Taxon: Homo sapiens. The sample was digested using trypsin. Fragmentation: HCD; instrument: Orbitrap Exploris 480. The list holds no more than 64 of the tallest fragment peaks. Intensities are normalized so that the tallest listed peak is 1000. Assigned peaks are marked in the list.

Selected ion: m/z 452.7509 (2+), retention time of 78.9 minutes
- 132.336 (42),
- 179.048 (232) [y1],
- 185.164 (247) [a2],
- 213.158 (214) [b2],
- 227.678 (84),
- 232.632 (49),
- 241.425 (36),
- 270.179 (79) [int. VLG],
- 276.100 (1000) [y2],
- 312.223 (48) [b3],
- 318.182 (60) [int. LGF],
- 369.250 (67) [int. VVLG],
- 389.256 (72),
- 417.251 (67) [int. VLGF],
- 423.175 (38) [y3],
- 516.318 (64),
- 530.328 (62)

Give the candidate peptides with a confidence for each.
1) LVVLGFPC[+57.0215] [confident]

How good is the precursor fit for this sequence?
The error is -1.7 ppm relative to the theoretical m/z of 452.7517.